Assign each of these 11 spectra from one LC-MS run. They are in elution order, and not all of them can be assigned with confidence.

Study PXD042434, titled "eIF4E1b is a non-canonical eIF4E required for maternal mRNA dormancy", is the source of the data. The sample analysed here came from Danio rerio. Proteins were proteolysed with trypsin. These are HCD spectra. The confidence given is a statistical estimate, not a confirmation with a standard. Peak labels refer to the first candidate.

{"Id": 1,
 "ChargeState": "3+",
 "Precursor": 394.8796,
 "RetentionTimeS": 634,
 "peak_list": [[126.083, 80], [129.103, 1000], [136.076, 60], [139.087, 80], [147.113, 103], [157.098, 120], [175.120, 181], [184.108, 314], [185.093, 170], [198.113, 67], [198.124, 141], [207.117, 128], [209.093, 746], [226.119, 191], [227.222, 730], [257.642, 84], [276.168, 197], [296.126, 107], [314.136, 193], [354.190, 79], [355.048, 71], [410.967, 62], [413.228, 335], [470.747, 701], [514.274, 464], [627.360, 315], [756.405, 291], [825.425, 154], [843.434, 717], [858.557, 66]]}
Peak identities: 157.098 [int. PS-CO]; 175.120 [y1]; 185.093 [int. PS]; 198.113 [y3-H2O²⁺]; 207.117 [y3²⁺]; 226.119 [b2-NH3]; 257.642 [y4²⁺]; 276.168 [y2]; 296.126 [int. PSE-H2O]; 314.136 [int. PSE]; 413.228 [y3]; 470.747 [y8²⁺]; 514.274 [y4]; 627.360 [y5]; 756.405 [y6]; 825.425 [y7-H2O]; 843.434 [y7]
Shortlist:
  NKPSELTHTR, 99%
Modifications: none; Monoisotopic mass: 1181.6153 Da; Intensity explained: 56%; Bond coverage: 8 of 9; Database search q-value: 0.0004; Protein: Ribonuclease (rnaseh2a, Q6IQM9); Measured neutral mass: 1181.617 Da; Stretches of unproven order: N1-K2

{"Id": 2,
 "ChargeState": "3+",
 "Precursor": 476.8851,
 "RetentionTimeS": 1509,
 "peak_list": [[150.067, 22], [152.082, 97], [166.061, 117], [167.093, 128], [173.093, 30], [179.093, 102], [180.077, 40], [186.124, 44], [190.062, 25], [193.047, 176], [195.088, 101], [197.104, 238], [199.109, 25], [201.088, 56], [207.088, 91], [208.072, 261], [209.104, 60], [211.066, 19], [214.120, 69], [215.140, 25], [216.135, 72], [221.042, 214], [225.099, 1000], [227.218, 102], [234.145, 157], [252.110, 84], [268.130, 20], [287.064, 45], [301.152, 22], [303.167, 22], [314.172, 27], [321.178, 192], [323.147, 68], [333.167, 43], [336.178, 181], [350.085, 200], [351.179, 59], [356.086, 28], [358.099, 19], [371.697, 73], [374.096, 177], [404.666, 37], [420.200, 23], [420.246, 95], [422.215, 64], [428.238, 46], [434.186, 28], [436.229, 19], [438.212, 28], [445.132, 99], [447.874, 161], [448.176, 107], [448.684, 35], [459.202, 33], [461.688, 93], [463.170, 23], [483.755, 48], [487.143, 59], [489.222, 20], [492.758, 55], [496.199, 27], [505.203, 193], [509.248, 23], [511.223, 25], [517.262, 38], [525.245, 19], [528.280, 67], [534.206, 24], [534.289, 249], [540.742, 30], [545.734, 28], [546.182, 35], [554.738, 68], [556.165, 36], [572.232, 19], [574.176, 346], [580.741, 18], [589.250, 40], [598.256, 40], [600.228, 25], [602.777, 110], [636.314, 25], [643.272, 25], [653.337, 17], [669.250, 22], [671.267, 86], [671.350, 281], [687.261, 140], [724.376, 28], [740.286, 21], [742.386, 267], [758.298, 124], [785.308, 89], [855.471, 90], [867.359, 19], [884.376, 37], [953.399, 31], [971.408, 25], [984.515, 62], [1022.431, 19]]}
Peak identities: 173.093 [int. AE-CO]; 186.124 [int. NV-CO]; 193.047 [int. C[+45.9877]A-CO]; 197.104 [a2]; 201.088 [int. AE]; 207.088 [b2-H2O]; 209.104 [int. AH]; 214.120 [int. NV]; 216.135 [y2-H2O]; 221.042 [int. C[+45.9877]A]; 225.099 [b2]; 234.145 [y2]; 252.110 [int. HN]; 287.064 [int. HC[+45.9877]]; 301.152 [int. NVS]; 303.167 [y3-H2O]; 314.172 [int. AEI]; 321.178 [y3]; 323.147 [int. AHN]; 336.178 [y6²⁺]; 350.085 [int. C[+45.9877]AE]; 351.179 [int. HNV]; 356.086 [b3-H2O]; 358.099 [int. HC[+45.9877]A]; 371.697 [y7²⁺]; 374.096 [b3]; 420.246 [y4]; 422.215 [int. AHNV]; 428.238 [y8²⁺]; 436.229 [int. IAHN]; 438.212 [int. HNVS]; 445.132 [b4]; 447.874 [y12³⁺]; 463.170 [int. C[+45.9877]AEI]; 483.755 [y9-H2O²⁺]; 487.143 [int. HC[+45.9877]AE]; 492.758 [y9²⁺]; 496.199 [b9-H2O²⁺]; 505.203 [b9²⁺]; 517.262 [y5-NH3]; 528.280 [y10²⁺]; 534.289 [y5]; 545.734 [b10-H2O²⁺]; 546.182 [a5]; 554.738 [b10²⁺]; 556.165 [b5-H2O]; 574.176 [b5]; 589.250 [b11-H2O²⁺]; 598.256 [b11²⁺]; 602.777 [y11²⁺]; 653.337 [y6-H2O]; 669.250 [b6-H2O]; 671.350 [y6]; 687.261 [b6]; 724.376 [y7-H2O]; 740.286 [b7-H2O]; 742.386 [y7]; 758.298 [b7]; 855.471 [y8]; 984.515 [y9]
Shortlist:
  SHC[+45.9877]AEIAHNVSSK, 90%
Protein: 60S ribosomal protein L32 (rpl32, Q24JV1); Measured neutral mass: 1427.633 Da

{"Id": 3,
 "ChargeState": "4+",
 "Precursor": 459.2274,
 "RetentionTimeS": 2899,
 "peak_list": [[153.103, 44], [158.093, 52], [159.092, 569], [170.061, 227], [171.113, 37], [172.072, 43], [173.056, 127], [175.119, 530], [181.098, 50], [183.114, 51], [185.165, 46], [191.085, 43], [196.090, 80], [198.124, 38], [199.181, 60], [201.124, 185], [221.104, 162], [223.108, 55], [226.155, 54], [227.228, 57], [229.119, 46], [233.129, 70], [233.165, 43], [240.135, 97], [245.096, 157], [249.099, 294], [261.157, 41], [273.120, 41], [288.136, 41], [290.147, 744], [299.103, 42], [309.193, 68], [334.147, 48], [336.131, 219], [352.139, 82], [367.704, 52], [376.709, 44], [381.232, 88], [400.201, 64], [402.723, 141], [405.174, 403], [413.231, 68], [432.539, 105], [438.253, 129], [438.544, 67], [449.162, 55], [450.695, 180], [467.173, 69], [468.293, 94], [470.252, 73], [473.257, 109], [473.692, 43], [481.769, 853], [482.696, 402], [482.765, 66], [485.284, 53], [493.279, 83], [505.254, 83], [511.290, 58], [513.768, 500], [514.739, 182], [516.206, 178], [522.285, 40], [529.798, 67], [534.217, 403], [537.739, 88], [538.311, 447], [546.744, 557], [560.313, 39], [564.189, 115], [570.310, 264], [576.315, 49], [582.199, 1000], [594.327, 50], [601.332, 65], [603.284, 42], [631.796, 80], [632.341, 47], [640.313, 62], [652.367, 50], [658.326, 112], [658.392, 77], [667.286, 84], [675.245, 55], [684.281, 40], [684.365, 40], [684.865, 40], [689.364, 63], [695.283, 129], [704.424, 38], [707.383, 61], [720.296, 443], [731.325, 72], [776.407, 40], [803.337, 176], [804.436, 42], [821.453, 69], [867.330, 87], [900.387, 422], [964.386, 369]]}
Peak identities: 158.093 [y1-NH3]; 175.119 [y1]; 221.104 [a2]; 249.099 [b2]; 336.131 [b3]; 381.232 [y6-CH4SO²⁺]; 413.231 [y6²⁺]; 438.253 [y7-CH4SO²⁺]; 449.162 [b4-H2O]; 467.173 [b4]; 468.293 [y4-CH4SO]; 470.252 [y7²⁺]; 481.769 [y8-CH4SO²⁺]; 505.254 [y8-NH3²⁺]; 513.768 [y8²⁺]; 538.311 [y9-CH4SO²⁺]; 564.189 [b5-H2O]; 570.310 [y9²⁺]; 582.199 [b5]; 652.367 [y11-CH4SO²⁺]; 667.286 [a6]; 684.365 [y11²⁺]; 684.865 [y11²⁺ iso1]; 695.283 [b6]
Shortlist:
  [-17.0265]-QHSMDILSNHRPLM[+15.9949]R, 99%
Modifications: cyclisation to pyroglutamate on the N-terminus and oxidation on M14; Monoisotopic mass: 1832.8774 Da; Intensity explained: 37%; Bond coverage: 9 of 14; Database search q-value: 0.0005; Measured neutral mass: 1832.880 Da; Stretches of unproven order: Q1-H2, H10-M14
Another precursor seems to contribute: DGIKPM[+15.9949]WEDDR, 3+, precursor 459.88. Ions: 173.056 [b2]; 290.147 [y2]; 405.174 [y3]; 511.290 [b5]; 534.217 [y4]; 658.326 [b6]; 720.296 [y5]; 867.330 [y6]; 964.386 [y7]

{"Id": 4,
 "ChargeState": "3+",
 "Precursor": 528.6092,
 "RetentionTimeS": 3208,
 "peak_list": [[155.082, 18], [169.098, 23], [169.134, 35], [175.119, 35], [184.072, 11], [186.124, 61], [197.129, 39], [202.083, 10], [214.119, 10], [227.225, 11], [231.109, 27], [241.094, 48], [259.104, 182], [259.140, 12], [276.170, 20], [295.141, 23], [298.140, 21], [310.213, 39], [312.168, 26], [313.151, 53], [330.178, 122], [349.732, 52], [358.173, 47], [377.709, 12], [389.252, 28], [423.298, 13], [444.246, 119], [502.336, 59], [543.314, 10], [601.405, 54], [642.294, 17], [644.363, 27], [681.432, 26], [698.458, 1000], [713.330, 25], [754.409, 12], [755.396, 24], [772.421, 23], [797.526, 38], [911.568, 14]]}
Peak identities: 155.082 [b2]; 377.709 [y7-H2O²⁺]; 444.246 [y4]; 543.314 [y5]; 642.294 [b6]; 644.363 [y6]; 713.330 [b7]; 754.409 [y7-H2O]; 755.396 [y7-NH3]; 772.421 [y7]
Shortlist:
  GPMVEQAVQTVPAEK, 90%
Modifications: none; Monoisotopic mass: 1582.8025 Da; Intensity explained: 12%; Bond coverage: 7 of 14; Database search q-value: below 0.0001; Protein: Zgc:55673 protein (lsm14b, A8E580); Measured neutral mass: 1582.806 Da; Stretches of unproven order: G1-P2, M3-Q6, P12-K15
Another precursor seems to contribute: GSNVPVLITR, 2+, precursor 528.32. Ions: 175.119 [y1]; 259.104 [b3]; 358.173 [b4]; 389.252 [y3]; 502.336 [y4]; 601.405 [y5]; 698.458 [y6]; 797.526 [y7]; 911.568 [y8]

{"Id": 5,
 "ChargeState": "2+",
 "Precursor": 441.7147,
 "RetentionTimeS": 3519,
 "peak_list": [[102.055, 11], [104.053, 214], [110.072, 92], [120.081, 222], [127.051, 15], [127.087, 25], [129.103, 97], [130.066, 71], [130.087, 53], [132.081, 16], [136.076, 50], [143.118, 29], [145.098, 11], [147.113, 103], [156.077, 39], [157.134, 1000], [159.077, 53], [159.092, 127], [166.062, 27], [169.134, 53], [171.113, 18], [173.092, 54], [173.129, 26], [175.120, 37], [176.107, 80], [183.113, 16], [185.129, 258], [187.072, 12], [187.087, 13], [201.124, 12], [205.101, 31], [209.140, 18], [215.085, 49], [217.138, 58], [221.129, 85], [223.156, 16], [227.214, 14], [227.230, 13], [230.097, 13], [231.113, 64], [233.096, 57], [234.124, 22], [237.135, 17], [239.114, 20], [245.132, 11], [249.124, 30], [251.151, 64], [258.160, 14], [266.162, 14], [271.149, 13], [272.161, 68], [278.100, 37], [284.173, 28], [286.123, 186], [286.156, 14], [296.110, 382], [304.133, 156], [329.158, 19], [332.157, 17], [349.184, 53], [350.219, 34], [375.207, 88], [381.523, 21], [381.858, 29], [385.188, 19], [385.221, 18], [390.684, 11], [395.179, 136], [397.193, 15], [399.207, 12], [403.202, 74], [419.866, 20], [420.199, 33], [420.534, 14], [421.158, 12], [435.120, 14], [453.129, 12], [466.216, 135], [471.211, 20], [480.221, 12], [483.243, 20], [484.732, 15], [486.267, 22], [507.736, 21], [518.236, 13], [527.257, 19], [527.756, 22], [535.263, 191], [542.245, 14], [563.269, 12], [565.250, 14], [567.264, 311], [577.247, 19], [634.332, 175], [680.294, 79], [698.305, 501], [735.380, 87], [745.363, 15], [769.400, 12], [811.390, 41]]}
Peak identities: 104.053 [immonium M]; 129.103 [y1-H2O]; 130.087 [y1-NH3]; 143.118 [int. AV-CO]; 145.098 [int. TA-CO]; 147.113 [y1]; 157.134 [a2]; 171.113 [int. AV]; 173.092 [int. TA]; 185.129 [b2]; 205.101 [int. MT-CO]; 215.085 [int. MT-H2O]; 217.138 [int. LM-CO]; 233.096 [int. MT]; 245.132 [int. LM]; 272.161 [int. TAV]; 278.100 [y2-H2O]; 286.123 [int. MTA-H2O]; 296.110 [y2]; 304.133 [int. MTA]; 395.179 [y3]; 397.193 [y7-H2O²⁺]; 399.207 [b4-H2O]; 403.202 [int. MTAV]; 421.158 [int. TAVC[+45.9877]]; 466.216 [y4]; 567.264 [y5]; 680.294 [y6-H2O]; 698.305 [y6]; 811.390 [y7]
Shortlist:
  ALMTAVC[+45.9877]K, 90%
Protein: Eukaryotic translation initiation factor 4 gamma 3 isoform X1 (eif4g3b, A0AC58IL91); Measured neutral mass: 881.415 Da

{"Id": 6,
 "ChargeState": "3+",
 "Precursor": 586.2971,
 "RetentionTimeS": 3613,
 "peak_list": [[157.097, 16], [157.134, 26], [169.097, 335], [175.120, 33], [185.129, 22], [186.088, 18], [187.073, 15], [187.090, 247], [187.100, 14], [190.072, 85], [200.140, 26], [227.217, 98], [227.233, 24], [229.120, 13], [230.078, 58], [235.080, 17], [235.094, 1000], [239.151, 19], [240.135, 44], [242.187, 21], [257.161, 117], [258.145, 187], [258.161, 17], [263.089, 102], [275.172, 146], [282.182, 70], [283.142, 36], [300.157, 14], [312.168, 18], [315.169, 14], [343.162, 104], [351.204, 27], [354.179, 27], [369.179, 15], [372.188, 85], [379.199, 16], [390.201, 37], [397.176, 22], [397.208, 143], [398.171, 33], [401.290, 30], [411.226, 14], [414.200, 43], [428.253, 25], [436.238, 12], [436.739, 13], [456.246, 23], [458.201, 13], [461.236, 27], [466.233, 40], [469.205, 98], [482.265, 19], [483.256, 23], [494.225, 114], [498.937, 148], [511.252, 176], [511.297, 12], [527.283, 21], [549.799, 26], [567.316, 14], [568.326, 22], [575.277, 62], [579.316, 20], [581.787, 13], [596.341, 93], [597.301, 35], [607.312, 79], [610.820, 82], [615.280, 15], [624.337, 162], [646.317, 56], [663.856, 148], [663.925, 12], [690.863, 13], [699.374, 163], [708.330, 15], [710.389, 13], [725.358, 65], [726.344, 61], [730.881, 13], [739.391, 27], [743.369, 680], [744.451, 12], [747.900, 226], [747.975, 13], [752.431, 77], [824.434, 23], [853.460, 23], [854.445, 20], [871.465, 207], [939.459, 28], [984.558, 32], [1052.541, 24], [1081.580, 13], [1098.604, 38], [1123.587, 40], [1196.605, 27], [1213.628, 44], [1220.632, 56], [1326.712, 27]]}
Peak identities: 157.134 [int. AL-CO]; 169.097 [int. PA]; 185.129 [int. AL]; 186.088 [int. AN]; 187.073 [int. AD]; 187.090 [y3-NH3²⁺]; 229.120 [int. LD]; 230.078 [int. DN]; 235.094 [a2]; 242.187 [int. IK]; 257.161 [y2-H2O]; 258.145 [y2-NH3]; 263.089 [b2]; 275.172 [y2]; 282.182 [int. IPA]; 283.142 [int. PAN]; 300.157 [int. ALD]; 343.162 [int. LDN]; 354.179 [int. PANA]; 372.188 [y7²⁺]; 390.201 [y3]; 397.208 [int. PALD]; 414.200 [int. ALDN]; 436.238 [y8²⁺]; 436.739 [y8²⁺ iso1]; 456.246 [int. LDNI]; 461.236 [y4]; 469.205 [int. PANAD]; 498.937 [y14³⁺]; 511.252 [int. PALDN]; 549.799 [y10²⁺]; 575.277 [y5]; 607.312 [y11²⁺]; 624.337 [int. PALDNI]; 646.317 [y6]; 663.856 [y12²⁺]; 690.863 [y13-NH3²⁺]; 699.374 [y13²⁺]; 725.358 [y7-H2O]; 726.344 [y7-NH3]; 739.391 [y14-NH3²⁺]; 743.369 [y7]; 747.900 [y14²⁺]; 853.460 [y8-H2O]; 854.445 [y8-NH3]; 871.465 [y8]; 984.558 [y9]; 1213.628 [y11]; 1326.712 [y12]
Shortlist:
  C[+45.9877]IPALDNIKPANADQK, 90%
Protein: 60 kDa heat shock protein, mitochondrial (hspd1, Q803B0); Measured neutral mass: 1755.869 Da

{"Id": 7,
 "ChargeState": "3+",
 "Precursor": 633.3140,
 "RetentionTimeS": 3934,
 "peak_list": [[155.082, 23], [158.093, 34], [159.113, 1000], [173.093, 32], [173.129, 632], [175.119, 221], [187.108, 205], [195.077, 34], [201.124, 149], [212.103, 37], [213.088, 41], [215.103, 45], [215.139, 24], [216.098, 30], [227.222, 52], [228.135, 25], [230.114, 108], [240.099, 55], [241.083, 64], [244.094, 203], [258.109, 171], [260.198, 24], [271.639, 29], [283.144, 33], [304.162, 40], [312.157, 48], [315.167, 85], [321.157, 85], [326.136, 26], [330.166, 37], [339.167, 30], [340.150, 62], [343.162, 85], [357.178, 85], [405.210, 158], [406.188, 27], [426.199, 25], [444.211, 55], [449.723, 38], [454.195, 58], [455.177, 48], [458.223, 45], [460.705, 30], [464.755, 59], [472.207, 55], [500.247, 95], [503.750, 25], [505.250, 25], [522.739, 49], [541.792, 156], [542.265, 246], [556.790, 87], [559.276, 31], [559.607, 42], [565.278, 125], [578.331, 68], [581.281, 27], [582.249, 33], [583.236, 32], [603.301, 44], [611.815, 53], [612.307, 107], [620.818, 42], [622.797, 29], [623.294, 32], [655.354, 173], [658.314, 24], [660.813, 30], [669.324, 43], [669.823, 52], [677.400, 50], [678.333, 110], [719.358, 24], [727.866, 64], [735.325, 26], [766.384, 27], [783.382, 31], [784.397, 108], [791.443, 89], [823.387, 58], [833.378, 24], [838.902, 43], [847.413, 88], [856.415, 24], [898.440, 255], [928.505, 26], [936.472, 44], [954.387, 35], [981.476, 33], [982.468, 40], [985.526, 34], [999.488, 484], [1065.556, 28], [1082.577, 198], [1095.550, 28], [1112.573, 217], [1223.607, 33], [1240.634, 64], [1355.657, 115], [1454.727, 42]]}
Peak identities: 158.093 [y1-NH3]; 159.113 [a2]; 175.119 [y1]; 187.108 [b2]; 215.103 [int. VD]; 215.139 [int. LT]; 216.098 [int. TN]; 228.135 [int. VQ]; 230.114 [int. QE-CO]; 240.099 [int. QE-H2O]; 244.094 [int. DQ]; 258.109 [int. QE]; 271.639 [y4²⁺]; 304.162 [y2]; 315.167 [b3]; 339.167 [int. VQE-H2O]; 343.162 [int. VDQ]; 357.178 [int. VQE]; 405.210 [y3]; 426.199 [b4-H2O]; 444.211 [b4]; 449.723 [y7²⁺]; 458.223 [int. DQLT]; 472.207 [int. QEVD]; 500.247 [y8²⁺]; 542.265 [y4]; 556.790 [y9²⁺]; 611.815 [y10-H2O²⁺]; 612.307 [y10-NH3²⁺]; 620.818 [y10²⁺]; 655.354 [y5]; 669.324 [y11-H2O²⁺]; 669.823 [y11-NH3²⁺]; 678.333 [y11²⁺]; 719.358 [y12-NH3²⁺]; 727.866 [y12²⁺]; 766.384 [y6-H2O]; 783.382 [y13-H2O²⁺]; 784.397 [y6]; 847.413 [y14-H2O²⁺]; 856.415 [y14²⁺]; 898.440 [y7]; 981.476 [y8-H2O]; 999.488 [y8]; 1095.550 [y9-NH3]; 1112.573 [y9]; 1223.607 [y10-NH3]; 1240.634 [y10]; 1355.657 [y11]; 1454.727 [y12]
Shortlist:
  SVQEVDQLTNELHTER, 99%
Modifications: none; Monoisotopic mass: 1896.9177 Da; Intensity explained: 64%; Bond coverage: 14 of 15; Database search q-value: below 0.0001; Protein: Myosin-11 isoform X1 (myh11b, A0A8M6Z539); Measured neutral mass: 1896.920 Da; Stretches of unproven order: S1-V2
Another precursor seems to contribute: SIEMHHQGLQTALPGHNVGFNIK, 4+, precursor 632.83. Ions: 201.124 [b2]; 260.198 [y2]; 330.166 [b3]; 578.331 [y5]; 677.400 [y6]; 735.325 [b6]; 791.443 [y7]; 928.505 [y8]; 985.526 [y9]; 1082.577 [y10]

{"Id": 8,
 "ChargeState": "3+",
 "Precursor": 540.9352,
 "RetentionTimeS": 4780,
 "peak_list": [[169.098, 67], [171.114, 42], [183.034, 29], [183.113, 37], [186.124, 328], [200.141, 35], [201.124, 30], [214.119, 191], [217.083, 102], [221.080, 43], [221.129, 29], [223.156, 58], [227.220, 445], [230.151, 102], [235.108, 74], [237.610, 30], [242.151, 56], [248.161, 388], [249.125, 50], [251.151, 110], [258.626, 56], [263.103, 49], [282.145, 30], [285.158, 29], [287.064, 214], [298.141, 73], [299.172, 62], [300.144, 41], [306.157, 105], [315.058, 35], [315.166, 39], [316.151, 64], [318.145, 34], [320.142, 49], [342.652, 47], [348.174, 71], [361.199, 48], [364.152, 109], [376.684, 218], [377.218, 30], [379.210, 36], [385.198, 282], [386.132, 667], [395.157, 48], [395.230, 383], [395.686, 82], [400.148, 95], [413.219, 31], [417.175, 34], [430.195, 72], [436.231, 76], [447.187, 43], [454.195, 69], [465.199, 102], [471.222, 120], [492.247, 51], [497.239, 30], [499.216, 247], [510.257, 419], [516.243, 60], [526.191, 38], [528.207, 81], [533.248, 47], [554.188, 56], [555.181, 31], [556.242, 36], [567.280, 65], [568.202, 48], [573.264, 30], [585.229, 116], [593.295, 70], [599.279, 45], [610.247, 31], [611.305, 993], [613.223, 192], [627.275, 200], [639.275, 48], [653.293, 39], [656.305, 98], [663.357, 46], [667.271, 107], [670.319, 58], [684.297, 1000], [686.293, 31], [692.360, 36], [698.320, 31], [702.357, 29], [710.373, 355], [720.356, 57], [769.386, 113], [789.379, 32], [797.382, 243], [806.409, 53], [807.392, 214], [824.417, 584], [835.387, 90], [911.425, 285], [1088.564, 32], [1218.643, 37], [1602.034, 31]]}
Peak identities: 171.114 [int. GI]; 183.113 [int. VT-H2O]; 186.124 [int. NV-CO]; 201.124 [int. VT]; 214.119 [int. NV]; 217.083 [int. TD]; 221.080 [a2]; 221.129 [int. FT-CO]; 223.156 [int. HL-CO]; 230.151 [y2-H2O]; 235.108 [int. DF-CO]; 242.151 [int. LQ]; 248.161 [y2]; 249.125 [int. FT]; 251.151 [int. HL]; 263.103 [int. DF]; 285.158 [int. GIN]; 287.064 [int. C[+45.9877]H]; 298.141 [int. VTD-H2O]; 299.172 [int. LQG]; 306.157 [y5²⁺]; 315.166 [int. NVT]; 316.151 [int. VTD]; 342.652 [b6²⁺]; 364.152 [int. TDF]; 377.218 [y3-H2O]; 379.210 [int. HLQ]; 386.132 [b3]; 395.230 [y3]; 400.148 [int. C[+45.9877]HL]; 413.219 [int. QGIN]; 430.195 [int. NVTD]; 436.231 [int. HLQG]; 465.199 [int. TDFT]; 471.222 [a4]; 492.247 [y4-H2O]; 497.239 [b9-NH3²⁺]; 499.216 [b4]; 510.257 [y4]; 528.207 [int. C[+45.9877]HLQ]; 593.295 [y5-H2O]; 599.279 [a5]; 610.247 [b5-NH3]; 611.305 [y5]; 627.275 [b5]; 656.305 [a6]; 667.271 [b6-NH3]; 684.297 [b6]; 692.360 [y6-H2O]; 710.373 [y6]; 769.386 [a7]; 797.382 [b7]; 806.409 [y7-H2O]; 807.392 [y7-NH3]; 824.417 [y7]; 911.425 [b8]; 1218.643 [y11-NH3]
Shortlist:
  VC[+45.9877]HLQGINVTDFTK, 90%
Protein: Myosin-11 isoform X1 (myh11b, A0A8M6Z539); Measured neutral mass: 1619.784 Da

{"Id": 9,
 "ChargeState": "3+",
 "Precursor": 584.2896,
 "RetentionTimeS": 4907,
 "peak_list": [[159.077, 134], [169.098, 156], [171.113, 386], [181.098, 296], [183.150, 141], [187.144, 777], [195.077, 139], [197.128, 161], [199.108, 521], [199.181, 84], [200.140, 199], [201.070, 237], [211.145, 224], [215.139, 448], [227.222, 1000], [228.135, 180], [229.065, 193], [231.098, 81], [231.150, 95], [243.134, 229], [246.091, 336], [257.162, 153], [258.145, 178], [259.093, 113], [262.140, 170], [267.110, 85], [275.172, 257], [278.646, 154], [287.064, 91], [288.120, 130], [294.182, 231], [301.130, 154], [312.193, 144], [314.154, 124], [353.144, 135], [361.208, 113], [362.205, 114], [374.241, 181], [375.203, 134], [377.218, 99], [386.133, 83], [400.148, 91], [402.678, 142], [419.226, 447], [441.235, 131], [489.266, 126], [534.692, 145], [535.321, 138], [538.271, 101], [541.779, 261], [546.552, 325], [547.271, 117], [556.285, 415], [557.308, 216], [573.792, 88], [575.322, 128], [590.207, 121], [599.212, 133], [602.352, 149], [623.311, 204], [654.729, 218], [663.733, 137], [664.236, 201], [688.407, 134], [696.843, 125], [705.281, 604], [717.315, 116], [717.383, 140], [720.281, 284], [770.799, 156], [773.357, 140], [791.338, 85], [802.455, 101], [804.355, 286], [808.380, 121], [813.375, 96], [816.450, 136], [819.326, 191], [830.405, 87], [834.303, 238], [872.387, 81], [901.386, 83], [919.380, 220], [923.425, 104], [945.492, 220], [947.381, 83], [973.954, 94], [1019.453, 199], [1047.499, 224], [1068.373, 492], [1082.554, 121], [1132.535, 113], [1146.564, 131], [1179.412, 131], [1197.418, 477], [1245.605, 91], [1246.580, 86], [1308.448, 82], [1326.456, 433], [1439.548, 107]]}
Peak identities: 229.065 [b2-NH3]; 246.091 [b2]; 257.162 [y2-H2O]; 258.145 [y2-NH3]; 275.172 [y2]; 374.241 [y3]; 489.266 [y4]; 541.779 [y9²⁺]; 602.352 [y5]; 623.311 [y10²⁺]; 696.843 [y11²⁺]; 717.383 [y6]; 816.450 [y7]; 945.492 [y8]; 1082.554 [y9]; 1245.605 [y10]
Shortlist:
  MNLFYHEVDLDVQK, 90%
Modifications: none; Monoisotopic mass: 1749.8396 Da; Intensity explained: 15%; Bond coverage: 11 of 13; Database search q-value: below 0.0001; Protein: ATP-dependent RNA helicase TDRD12 isoform X1 (tdrd12, A0AC58IZ85); Measured neutral mass: 1749.847 Da; Stretches of unproven order: M1-N2, Q13-K14

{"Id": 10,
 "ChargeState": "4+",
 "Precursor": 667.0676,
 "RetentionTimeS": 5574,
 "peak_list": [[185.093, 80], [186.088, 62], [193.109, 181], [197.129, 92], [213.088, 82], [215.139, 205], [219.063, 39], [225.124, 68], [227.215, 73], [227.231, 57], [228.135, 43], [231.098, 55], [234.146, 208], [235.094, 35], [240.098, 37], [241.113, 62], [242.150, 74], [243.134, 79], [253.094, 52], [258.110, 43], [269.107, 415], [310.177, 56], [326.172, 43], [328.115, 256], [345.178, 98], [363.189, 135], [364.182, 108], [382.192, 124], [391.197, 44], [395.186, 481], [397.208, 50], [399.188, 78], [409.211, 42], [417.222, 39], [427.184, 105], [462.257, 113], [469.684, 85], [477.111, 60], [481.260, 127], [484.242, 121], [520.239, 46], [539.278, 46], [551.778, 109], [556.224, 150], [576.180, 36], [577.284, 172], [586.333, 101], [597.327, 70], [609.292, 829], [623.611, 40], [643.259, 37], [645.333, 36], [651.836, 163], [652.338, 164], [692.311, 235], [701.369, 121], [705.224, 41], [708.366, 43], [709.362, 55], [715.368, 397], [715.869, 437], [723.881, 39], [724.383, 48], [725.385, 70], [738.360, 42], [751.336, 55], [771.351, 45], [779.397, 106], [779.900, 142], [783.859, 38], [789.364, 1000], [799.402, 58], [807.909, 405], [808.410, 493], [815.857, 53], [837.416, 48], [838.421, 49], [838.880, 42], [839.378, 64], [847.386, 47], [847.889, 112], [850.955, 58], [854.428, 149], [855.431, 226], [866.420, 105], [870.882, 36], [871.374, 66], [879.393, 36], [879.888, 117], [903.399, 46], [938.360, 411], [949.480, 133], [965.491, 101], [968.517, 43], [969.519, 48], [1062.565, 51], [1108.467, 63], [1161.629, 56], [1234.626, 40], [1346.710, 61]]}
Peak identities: 185.093 [int. PD-CO]; 186.088 [int. QG]; 213.088 [int. PD]; 228.135 [int. QV]; 234.146 [y2]; 240.098 [int. EGA-H2O]; 241.113 [a2]; 253.094 [int. HD]; 258.110 [int. EGA]; 269.107 [b2]; 328.115 [int. PDD]; 345.178 [y3-H2O]; 363.189 [y3]; 364.182 [b3-H2O]; 382.192 [b3]; 395.186 [y7²⁺]; 427.184 [int. PDDV]; 462.257 [y4]; 469.684 [y8²⁺]; 477.111 [int. C[+45.9877]PDD]; 481.260 [b4]; 551.778 [b10²⁺]; 556.224 [int. PDDVE]; 577.284 [y5]; 609.292 [b11²⁺]; 643.259 [int. PDDVES]; 692.311 [y6]; 715.368 [b13²⁺]; 715.869 [b13²⁺ iso1]; 738.360 [b7]; 771.351 [y7-H2O]; 779.397 [b14²⁺]; 779.900 [b14²⁺ iso1]; 789.364 [y7]; 799.402 [b15-NH3²⁺]; 807.909 [b15²⁺]; 808.410 [b15²⁺ iso1]; 838.421 [a8]; 866.420 [b8]; 938.360 [y8]; 965.491 [b9]; 1108.467 [y10]
Shortlist:
  HMLVEGAQVHDLVQGLC[+45.9877]PDDVESK, 90%
Protein: Tudor domain-containing 6 (tdrd6, F1R237); Measured neutral mass: 2664.241 Da
Another precursor seems to contribute: ELTTEIDNNIEQISSYK, 3+, precursor 666.33. Ions: 243.134 [b2]; 310.177 [y2]; 397.208 [y3]; 484.242 [y4]; 597.327 [y5]; 725.385 [y6]; 854.428 [y7]

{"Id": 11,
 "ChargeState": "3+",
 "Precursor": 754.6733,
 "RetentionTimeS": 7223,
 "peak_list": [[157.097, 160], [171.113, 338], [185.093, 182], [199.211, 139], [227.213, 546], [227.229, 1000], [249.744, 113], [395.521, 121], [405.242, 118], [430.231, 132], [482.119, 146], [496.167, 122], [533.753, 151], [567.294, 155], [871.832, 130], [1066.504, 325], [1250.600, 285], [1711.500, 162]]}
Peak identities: 171.113 [b2]; 533.753 [y8²⁺]; 567.294 [y4]; 1066.504 [y8]; 1250.600 [y10]
Shortlist:
  AVLSC[+45.9877]GSQGYPSPTDWSWFK, 60%
  something else, 40%
Measured neutral mass: 2260.998 Da